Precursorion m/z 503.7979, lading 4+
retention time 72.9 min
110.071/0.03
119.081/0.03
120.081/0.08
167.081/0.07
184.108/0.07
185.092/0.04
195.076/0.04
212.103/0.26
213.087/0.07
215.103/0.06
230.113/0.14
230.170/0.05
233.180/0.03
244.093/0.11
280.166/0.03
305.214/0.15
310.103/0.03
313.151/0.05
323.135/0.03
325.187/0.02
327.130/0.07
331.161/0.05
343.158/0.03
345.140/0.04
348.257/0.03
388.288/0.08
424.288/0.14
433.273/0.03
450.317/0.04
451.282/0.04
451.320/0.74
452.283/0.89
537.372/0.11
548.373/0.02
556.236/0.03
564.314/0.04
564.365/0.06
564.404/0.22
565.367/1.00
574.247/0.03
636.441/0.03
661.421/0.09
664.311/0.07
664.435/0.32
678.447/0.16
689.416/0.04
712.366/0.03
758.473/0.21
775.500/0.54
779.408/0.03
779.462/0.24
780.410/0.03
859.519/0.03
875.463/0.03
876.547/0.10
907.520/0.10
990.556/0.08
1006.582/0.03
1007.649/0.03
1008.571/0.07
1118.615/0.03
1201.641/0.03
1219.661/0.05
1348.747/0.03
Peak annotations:
y1 +K[TMTpro]	451.320
y2 +L	564.404
y3 +N	678.447
y4 +P	775.500
y5 +T	876.547
y9	1348.747
b1 +[TMTpro]-F	452.283
b2 +I	565.367
b3 +V	664.435
b4 +D	779.462
b5 +Q	907.520
b6 +T	1008.571
y3-NH3	661.421
y4-NH3	758.473
y5-NH3	859.519
b6-H2O	990.556
b7-H2O	1118.615
b8-H2O	1219.661
a1	424.288
a2	537.372
a3	636.441
precursor++	1006.582
PN-CO internal	184.108
PN internal	212.103
VD internal	215.103
QT internal	230.113
DQ internal	244.093
TPN internal	313.151
PNL internal	325.187
DQT-H2O internal	327.130
TQT internal	331.161
DQT internal	345.140
imm(F)	120.081
whole tag	305.214
Interpretation: [TMTpro]-FIVDQTQTPNLK[TMTpro]
Match probability: 99%
Not ruled out: n/a
PTMs: a TMTpro tag on the N-terminus and a TMTpro tag on K12
Precursor error: +1.3 ppm
Bond coverage: 11 of 11
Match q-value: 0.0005
From protein: Cytoplasmic linker associated protein 1 (Clasp1, F1LNQ9)
Organism: Rattus norvegicus
Observed mass: 2011.162 Da

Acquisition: The sample is from Rattus norvegicus. The sample: material: hippocampus; time: aged (70 weeks old at start); tmt mix: ethanol gavage and water gavage rats; fraction: 12. Protease used: trypsin. Spectra from Q Exactive HF.